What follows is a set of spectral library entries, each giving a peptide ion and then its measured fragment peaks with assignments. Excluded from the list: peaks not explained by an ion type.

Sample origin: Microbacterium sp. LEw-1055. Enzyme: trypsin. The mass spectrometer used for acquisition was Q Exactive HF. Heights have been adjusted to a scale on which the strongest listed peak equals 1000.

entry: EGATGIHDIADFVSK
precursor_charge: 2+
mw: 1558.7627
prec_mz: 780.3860
peaks:
  - x: 110.071
    i: 353
    assignment: "imm H"
  - x: 120.081
    i: 708
    assignment: "imm F"
  - x: 129.102
    i: 613
    assignment: "y1-H2O"
  - x: 130.086
    i: 328
    assignment: "y1-NH3"
  - x: 147.113
    i: 460
    assignment: "y1"
  - x: 187.071
    i: 77
    assignment: "b2"
  - x: 216.133
    i: 276
    assignment: "y2-H2O"
  - x: 234.145
    i: 1000
    assignment: "y2"
  - x: 253.093
    i: 101
    assignment: "internal HD"
  - x: 333.213
    i: 96
    assignment: "y3"
  - x: 398.165
    i: 121
    assignment: "b5-H2O"
  - x: 480.283
    i: 118
    assignment: "y4"
  - x: 666.335
    i: 73
    assignment: "y6"
  - x: 763.332
    i: 126
    assignment: "b8-H2O"
  - x: 894.452
    i: 118
    assignment: "y8"
  - x: 1031.509
    i: 123
    assignment: "y9"
  - x: 1062.488
    i: 128
    assignment: "b11-H2O"
  - x: 1080.489
    i: 126
    assignment: "b11"
  - x: 1227.551
    i: 127
    assignment: "b12"
Confidence: confident

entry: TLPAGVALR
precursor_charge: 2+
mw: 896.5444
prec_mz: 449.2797
peaks:
  - x: 70.066
    i: 1000
    assignment: "imm P"
  - x: 86.097
    i: 396
    assignment: "imm L/I"
  - x: 141.102
    i: 350
    assignment: "internal PA-CO"
  - x: 169.097
    i: 186
    assignment: "internal PA"
  - x: 175.119
    i: 217
    assignment: "y1"
  - x: 187.144
    i: 817
    assignment: "a2"
  - x: 215.140
    i: 82
    assignment: "b2"
  - x: 515.330
    i: 298
    assignment: "y5"
  - x: 586.368
    i: 236
    assignment: "y6"
  - x: 683.424
    i: 184
    assignment: "y7"
Confidence: confident

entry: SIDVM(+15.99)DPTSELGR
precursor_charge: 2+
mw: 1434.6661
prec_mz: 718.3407
peaks:
  - x: 158.094
    i: 76
    assignment: "y1-NH3"
  - x: 173.129
    i: 1000
    assignment: "a2"
  - x: 175.120
    i: 120
    assignment: "y1"
  - x: 201.124
    i: 409
    assignment: "b2"
  - x: 232.139
    i: 91
    assignment: "y2"
  - x: 263.070
    i: 93
    assignment: "internal M(+15.99)D"
  - x: 316.150
    i: 596
    assignment: "b3"
  - x: 345.227
    i: 91
    assignment: "y3"
  - x: 759.400
    i: 887
    assignment: "y7"
  - x: 874.423
    i: 136
    assignment: "y8"
Confidence: confident